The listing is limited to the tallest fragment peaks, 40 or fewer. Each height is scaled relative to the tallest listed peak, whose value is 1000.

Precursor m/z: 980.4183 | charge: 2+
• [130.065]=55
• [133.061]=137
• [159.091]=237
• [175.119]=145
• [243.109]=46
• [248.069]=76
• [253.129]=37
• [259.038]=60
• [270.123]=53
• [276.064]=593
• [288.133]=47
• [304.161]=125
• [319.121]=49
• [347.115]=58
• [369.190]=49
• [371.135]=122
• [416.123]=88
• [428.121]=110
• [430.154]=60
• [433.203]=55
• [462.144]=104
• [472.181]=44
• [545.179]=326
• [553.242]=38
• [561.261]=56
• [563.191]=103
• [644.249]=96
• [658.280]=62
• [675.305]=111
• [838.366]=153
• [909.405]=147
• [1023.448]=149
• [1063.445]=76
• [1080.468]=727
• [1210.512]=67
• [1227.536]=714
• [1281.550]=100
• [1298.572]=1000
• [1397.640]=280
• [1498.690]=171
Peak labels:
175.12 y(1) +R
304.16 y(2) +E
433.20 y(3) +E
561.26 y(4) +Q
675.31 y(5) +N
838.37 y(6) +Y
909.41 y(7) +A
1023.45 y(8) +N
1080.47 y(9) +G
1227.54 y(10) +F
1298.57 y(11) +A
1397.64 y(12) +V
1498.69 y(13) +T
276.06 b(2) +DC(cam)
462.14 b(3) +W
563.19 b(4) +T
658.28 y(5)-NH3
1063.45 y(9)-NH3
1210.51 y(10)-NH3
1281.55 y(11)-NH3
545.18 b(4)-H2O
644.25 b(5)-H2O
248.07 a(2)
243.11 internal-NQ
270.12 internal-WT-H2O
288.13 internal-WT
319.12 internal-C(cam)W-CO
347.12 internal-C(cam)W
159.09 immonium W
Candidate: DC(cam)WTVAFGNAYNQEER
Probability correct: 99%
Monoisotopic mass: 1958.8217 Da; Precursor mass error: +0.2 ppm; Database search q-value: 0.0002; Order taken from the database: D1-C2

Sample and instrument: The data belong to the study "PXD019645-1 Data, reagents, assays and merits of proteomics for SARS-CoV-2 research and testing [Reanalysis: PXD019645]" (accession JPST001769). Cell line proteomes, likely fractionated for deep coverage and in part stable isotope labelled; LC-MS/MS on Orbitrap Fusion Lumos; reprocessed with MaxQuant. The proteins had been digested by trypsin. The measurements were made on Orbitrap Fusion Lumos.